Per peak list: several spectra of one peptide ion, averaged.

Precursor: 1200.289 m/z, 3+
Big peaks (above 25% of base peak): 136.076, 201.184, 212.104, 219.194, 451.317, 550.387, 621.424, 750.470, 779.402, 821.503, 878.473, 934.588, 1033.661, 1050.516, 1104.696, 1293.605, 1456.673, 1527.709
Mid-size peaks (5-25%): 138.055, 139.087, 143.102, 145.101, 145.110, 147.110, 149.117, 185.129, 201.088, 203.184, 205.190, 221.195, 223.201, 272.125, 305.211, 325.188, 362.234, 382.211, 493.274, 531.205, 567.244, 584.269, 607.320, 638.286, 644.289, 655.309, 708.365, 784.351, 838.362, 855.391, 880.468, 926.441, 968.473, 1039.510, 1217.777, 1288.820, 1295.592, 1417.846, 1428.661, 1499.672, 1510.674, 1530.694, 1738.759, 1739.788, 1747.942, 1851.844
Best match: [iTRAQ8plex]-GMNTAVGDEGGYAPNLGSN[Deamidated]AEALAVIAEAVK[iTRAQ8plex] - 0.75; alternatively [iTRAQ8plex]-GMNTAVGDEGGYAPN[Deamidated]LGSNAEALAVIAEAVK[iTRAQ8plex] - 0.25
The doubt is over which residue is modified.
Protein: Enolase (eno, P0A6P9)
Identified fragments for the first candidate: y1 +K[iTRAQ8plex] at 451.317 | y2 +V at 550.387 | y3 +A at 621.424 | y4 +E at 750.470 | y5 +A at 821.503 | y6 +I at 934.588 | y7 +V at 1033.661 | y8 +A at 1104.696 | y9 +L at 1217.777 | y10 +A at 1288.820 | y11 +E at 1417.846 | b1 +[iTRAQ8plex]-G at 362.234 | b2 +M at 493.274 | b3 +N at 607.320 | b4 +T at 708.365 | b5 +A at 779.402 | b6 +V at 878.473 | b8 +GD at 1050.516 | b11 +EGG at 1293.605 | b12 +Y at 1456.673 | b13 +A at 1527.709 | b13-NH3 at 1510.674 | a12 at 1428.661 | AL internal at 185.129 | AE internal at 201.088 | PN internal at 212.104 | VGD internal at 272.125 | PNL internal at 325.188 | PNLG internal at 382.211 | PNLGSN[Deamidated] internal at 584.269 | imm. Y at 136.076 | cleaved tag at 305.211

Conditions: Taxon: Escherichia coli. Ion dissociation was performed by HCD.